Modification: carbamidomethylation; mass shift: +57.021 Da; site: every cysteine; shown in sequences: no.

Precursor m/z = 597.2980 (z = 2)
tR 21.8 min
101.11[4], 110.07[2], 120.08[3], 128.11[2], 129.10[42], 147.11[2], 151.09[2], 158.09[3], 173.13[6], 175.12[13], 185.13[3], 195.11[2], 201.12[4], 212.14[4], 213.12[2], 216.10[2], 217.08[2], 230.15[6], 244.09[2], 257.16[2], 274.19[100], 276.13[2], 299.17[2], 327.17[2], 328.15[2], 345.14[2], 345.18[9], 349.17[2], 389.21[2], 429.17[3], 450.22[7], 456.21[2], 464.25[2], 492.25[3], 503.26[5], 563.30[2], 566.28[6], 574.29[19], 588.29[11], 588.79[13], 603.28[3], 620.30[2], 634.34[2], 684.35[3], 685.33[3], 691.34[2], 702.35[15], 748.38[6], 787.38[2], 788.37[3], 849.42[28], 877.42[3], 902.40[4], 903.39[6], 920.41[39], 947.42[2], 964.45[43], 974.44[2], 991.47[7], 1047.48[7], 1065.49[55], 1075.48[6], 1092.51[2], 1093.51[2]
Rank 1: KTDFQANDVR
Confidence: 99%
Elemental formula: C50H80N16O18
Precursor mass error: -1.8 ppm
Matched intensity: 77%
Cleavages seen: 9 of 9
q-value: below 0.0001
Annotation:
101.11,a1
120.08,F immonium
158.09,y1-NH3
175.12,y1
212.14,b2-H2O
213.12,b2-NH3
217.08,int TD
230.15,b2
257.16,y2-NH3
274.19,y2
276.13,int FQ
327.17,b3-H2O
328.15,b3-NH3
345.18,b3
389.21,y3
429.17,int QAND
464.25,a4
492.25,b4
503.26,y4
574.29,y5
588.29,parent-H2O 2+
588.79,parent-NH3 2+
603.28,b5-NH3
620.30,b5
684.35,y6-H2O
685.33,y6-NH3
691.34,b6
702.35,y6
787.38,b7-H2O
849.42,y7
902.40,b8-H2O
903.39,b8-NH3
920.41,b8
947.42,y8-NH3
964.45,y8
1047.48,y9-H2O
1065.49,y9
Likely also present: VTNENAITSDK (2+, m/z 596.29): y1 147.11, b2 201.12, y3 349.17, y4 450.22, y5 563.30, y6 634.34, y8 877.42, y9 991.47, y10 1092.51

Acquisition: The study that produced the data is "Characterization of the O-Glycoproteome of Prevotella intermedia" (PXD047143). The sample was sourced from Prevotella intermedia ATCC 25611 = DSM 20706. Conditions of this sample: strain: ATCC 25611. Digestion of the proteins employed trypsin. Acquisition was done on Orbitrap Fusion Lumos.